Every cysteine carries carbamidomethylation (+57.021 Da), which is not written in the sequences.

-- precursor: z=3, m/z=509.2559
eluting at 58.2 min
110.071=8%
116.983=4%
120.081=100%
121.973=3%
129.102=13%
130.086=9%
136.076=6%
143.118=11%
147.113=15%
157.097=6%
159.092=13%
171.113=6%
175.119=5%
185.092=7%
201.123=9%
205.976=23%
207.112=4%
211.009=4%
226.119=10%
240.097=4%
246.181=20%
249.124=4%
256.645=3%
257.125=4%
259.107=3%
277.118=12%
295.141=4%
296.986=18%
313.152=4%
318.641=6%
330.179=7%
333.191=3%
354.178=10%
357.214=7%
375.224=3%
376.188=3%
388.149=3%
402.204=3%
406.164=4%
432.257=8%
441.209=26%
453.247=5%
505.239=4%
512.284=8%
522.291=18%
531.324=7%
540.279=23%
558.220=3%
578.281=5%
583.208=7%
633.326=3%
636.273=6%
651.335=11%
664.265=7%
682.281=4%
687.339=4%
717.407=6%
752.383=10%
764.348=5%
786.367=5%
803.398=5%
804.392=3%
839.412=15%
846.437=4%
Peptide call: SPQQVFSTEFEVK [0.99]
PTMs: none | Monoisotopic mass: 1524.7460 Da | Precursor mass error: -0.1 ppm | Peptide ends: one end was not made by the enzyme
Marked peaks: imm(F) (120.081), b4 (441.209), b5 (540.279), y2 (246.181), y4 (522.291), y1 (147.113), y7 (839.412), y1-18 (129.102), int EF (277.118), y5 (651.335), int PQQ (354.178), y6 (752.383), int PQ (226.119), y1-17 (130.086), a5 (512.284), b2 (185.092), y3-18 (357.214), a2 (157.097), int PQQV (453.247), b3-18 (295.141), b3 (313.152), int EF-28 (249.124), int EFE (406.164), int QQ (257.125), y5-18 (633.326), int EFE-18 (388.149), y3 (375.224), int FEV (376.188), int EF-18 (259.107)

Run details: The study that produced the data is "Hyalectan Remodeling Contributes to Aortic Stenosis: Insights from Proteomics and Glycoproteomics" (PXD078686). Species sampled: Homo sapiens. Conditions of this sample: material: aortic valve leaflet; extract: 4 M guanidine hydrochloride extract (core matrisome), deglycosylated. Enzyme used for proteolysis: trypsin. How were the spectra acquired? On Q Exactive HF, using HCD.